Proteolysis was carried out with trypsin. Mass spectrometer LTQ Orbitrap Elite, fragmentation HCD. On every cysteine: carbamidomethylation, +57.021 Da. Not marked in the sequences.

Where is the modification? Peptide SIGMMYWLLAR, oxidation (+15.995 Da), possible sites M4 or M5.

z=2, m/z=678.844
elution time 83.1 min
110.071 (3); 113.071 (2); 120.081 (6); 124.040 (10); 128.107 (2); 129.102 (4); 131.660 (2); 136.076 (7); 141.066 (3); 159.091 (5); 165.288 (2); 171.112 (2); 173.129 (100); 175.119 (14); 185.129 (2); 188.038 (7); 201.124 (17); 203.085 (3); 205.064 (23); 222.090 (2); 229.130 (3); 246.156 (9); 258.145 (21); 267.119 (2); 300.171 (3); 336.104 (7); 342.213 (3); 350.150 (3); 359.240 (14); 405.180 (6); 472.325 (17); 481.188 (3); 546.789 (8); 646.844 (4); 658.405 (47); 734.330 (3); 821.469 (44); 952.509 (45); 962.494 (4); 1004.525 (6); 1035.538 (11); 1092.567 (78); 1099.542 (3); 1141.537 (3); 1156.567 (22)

The modification sits at M4, so the peptide is SIGM[+15.9949]MYWLLAR. A modification at M4 accounts for b4 at 405.180 and y7 at 952.509, whereas one at M5 does not.

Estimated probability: 99%
Fragment matches:
- y1, 175.119
- y2, 246.156
- y3, 359.240
- y4, 472.325
- y5, 658.405
- y6, 821.469
- y7, 952.509
- y8, 1099.542
- y9, 1156.567
- b2, 201.124
- b3, 258.145
- b4, 405.180
- y2-NH3, 229.130
- y3-NH3, 342.213
- y9-CH4SO, 1092.567
- a2, 173.129
- prec-CH4SO++, 646.844
- int(IG), 171.112
- int(LA), 185.129
- int(GM[+15.9949]), 205.064
- int(WL), 300.171
- int(GM[+15.9949]M), 336.104
- int(YW), 350.150
- int(MYW), 481.188
- immonium Y, 136.076
- immonium W, 159.091